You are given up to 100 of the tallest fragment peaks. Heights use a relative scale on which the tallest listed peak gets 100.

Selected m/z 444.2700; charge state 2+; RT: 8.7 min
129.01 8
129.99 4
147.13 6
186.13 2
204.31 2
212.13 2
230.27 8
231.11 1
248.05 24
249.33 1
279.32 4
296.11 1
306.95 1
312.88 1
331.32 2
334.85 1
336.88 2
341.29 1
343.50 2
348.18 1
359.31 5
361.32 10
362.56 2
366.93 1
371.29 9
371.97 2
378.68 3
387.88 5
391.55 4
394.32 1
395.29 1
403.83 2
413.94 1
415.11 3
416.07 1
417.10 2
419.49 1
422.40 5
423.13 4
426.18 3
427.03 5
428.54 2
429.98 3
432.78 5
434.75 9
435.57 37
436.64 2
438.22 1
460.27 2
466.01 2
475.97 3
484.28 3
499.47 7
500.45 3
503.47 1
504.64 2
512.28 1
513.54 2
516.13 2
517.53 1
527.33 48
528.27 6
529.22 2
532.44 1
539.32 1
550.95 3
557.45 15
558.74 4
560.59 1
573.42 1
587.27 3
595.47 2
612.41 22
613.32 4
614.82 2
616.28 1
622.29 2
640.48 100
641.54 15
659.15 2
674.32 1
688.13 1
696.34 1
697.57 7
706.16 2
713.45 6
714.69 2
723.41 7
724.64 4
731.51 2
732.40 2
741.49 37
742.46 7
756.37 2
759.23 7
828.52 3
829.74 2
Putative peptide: RSSPVITK
Confidence in the match: firm
Alternative assignments: -
Formula: C38H70N12O12
Monoisotopic mass: 886.5236 Da
Mass error: +2.1 ppm
Matched intensity: 63%
Cleavages seen: 5 of 7
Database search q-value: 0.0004
Residues whose order the peaks leave open: R1-S3
Interpreted peaks:
mz,ion
640.48,b6
527.33,b5
435.57,precursor-H2O 2+
741.49,b7
248.05,y2
612.41,a6
641.54,b6 iso1
557.45,y5
361.32,y3
371.29,b7 2+
230.27,y2-H2O
742.46,b7 iso1
723.41,b7-H2O
147.13,y1
528.27,b5 iso1
460.27,y4

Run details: Organisms in this study: Acetobacterium wieringae and Anaerotignum neopropionicum DSM 3847. The sample: strain: Acetobacterium wieringae strain JM + Anaerotignum neopropionicum DSM 3847; material: cell pellet; treatment: carbon monoxide with 20 mM acetate; medium: basal medium with 1 mM formate, 0.1 g/L yeast extract, 20 mM acetate, CO/N2/CO2 (50:30:20) headspace; time: day 4; extract: SDS lysate, in-gel trypsin digest; fraction: gel slice 2. Proteins were cut into peptides with trypsin. The spectra come from LTQ Orbitrap, and fragmentation was by CID. Low-resolution MS/MS; allow 0.5 m/z on fragment masses.